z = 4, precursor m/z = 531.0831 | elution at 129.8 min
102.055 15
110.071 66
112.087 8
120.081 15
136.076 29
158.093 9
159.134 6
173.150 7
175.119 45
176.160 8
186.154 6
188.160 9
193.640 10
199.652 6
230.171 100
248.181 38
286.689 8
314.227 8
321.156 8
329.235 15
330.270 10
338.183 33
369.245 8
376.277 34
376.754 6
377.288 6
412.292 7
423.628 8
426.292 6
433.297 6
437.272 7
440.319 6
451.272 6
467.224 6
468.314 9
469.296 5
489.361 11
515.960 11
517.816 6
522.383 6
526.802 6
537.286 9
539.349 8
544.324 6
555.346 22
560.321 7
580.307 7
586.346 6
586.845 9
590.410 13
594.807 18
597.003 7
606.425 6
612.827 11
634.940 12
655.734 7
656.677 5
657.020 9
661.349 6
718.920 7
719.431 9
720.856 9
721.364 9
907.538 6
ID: [TMT6plex]-RLGVPVVHDK[TMT6plex]EGK[TMT6plex] [0.99]
Mods: a TMT 6/10/11-plex tag on the N-terminus, a TMT 6/10/11-plex tag on K10 and a TMT 6/10/11-plex tag on K13
Theoretical neutral mass: 2120.3038 Da
Precursor mass error: -0.3 ppm
Intensity explained: 33%
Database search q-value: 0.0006
Order taken from the database: L2-P5, D9-E11
What each peak is: 102.055 immonium E; 110.071 immonium H; 112.087 immonium R-NH3; 193.640 b_1 2+; 230.171 whole tag; 376.277 y_1; 376.754 b_5 2+; 426.292 b_6 2+; 433.297 y_2; 517.816 y_5 2+; 539.349 b_3-NH3; 586.346 y_6 2+

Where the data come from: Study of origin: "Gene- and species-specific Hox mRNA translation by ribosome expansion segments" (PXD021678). Biological source: Mus musculus. Sample conditions: strain: C3H/10T1/2; material: cell lysate; extract: 4xS1m aptamer RNA pulldown, RNase A eluate. The proteins were cleaved with trypsin. These are HCD spectra acquired on LTQ Orbitrap Elite.